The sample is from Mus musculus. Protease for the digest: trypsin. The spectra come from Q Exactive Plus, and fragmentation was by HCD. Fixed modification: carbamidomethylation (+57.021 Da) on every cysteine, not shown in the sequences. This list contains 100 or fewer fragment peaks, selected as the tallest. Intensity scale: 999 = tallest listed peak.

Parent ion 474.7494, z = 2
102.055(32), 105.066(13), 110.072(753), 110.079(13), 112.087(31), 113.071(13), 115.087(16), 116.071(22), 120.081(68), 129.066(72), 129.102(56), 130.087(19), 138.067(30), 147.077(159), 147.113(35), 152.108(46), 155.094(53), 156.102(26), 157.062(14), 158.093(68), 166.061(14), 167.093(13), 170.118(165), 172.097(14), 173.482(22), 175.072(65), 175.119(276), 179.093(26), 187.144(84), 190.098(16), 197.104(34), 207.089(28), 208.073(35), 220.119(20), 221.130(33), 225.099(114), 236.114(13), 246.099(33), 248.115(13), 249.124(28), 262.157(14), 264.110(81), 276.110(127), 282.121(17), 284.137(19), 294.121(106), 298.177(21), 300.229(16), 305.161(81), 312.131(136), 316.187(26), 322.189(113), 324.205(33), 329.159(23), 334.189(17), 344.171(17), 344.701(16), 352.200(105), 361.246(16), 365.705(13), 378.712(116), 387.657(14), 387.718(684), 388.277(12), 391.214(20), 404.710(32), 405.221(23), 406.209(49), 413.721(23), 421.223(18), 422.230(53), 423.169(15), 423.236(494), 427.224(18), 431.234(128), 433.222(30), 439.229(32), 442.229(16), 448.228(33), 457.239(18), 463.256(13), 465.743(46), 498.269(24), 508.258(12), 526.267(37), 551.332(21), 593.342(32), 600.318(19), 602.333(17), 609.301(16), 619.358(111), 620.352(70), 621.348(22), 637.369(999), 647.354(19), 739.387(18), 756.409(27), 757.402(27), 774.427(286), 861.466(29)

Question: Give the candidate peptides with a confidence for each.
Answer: SSHK(+86.04)TFR
Estimated confidence: 90%

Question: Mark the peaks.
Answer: 637.369 [y4] | 110.072 [Imm-H] | 387.718 [y5++] | 423.236 [y3] | 774.427 [y5] | 175.119 [y1] | 147.077 [a2] | 312.131 [b3] | 431.234 [y6++] | 378.712 [y5-H2O++] | 225.099 [int. SH] | 322.189 [y2] | 619.358 [y4-H2O] | 294.121 [b3-H2O] | 352.200 [int. HK(+86.04)] | 305.161 [y2-NH3] | 158.093 [y1-NH3] | 120.081 [Imm-F] | 175.072 [b2] | 422.230 [y6-H2O++] | 406.209 [y3-NH3] | 465.743 [prec-H2O++] | 526.267 [b4] | 197.104 [int. SH-CO] | 221.130 [int. TF-CO] | 324.205 [int. HK(+86.04)-CO] | 439.229 [int. SHK(+86.04)] | 112.087 [Imm-R-NH3] | 861.466 [y6] | 207.089 [int. SH-H2O] | 249.124 [int. TF] | 757.402 [y5-NH3] | 316.187 [int. K(+86.04)T] | 498.269 [a4] | 298.177 [int. K(+86.04)T-H2O] | 284.137 [a3] | 600.318 [int. HK(+86.04)TF] | 421.223 [int. SHK(+86.04)-H2O] | 609.301 [b5-H2O] | 157.062 [b2-H2O] | 463.256 [int. K(+86.04)TF] | 508.258 [b4-H2O]

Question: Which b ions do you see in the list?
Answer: b2, b3 and b4.

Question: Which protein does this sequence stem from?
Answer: Large ribosomal subunit protein eL39 (Rpl39, P62892), residues 2 to 8.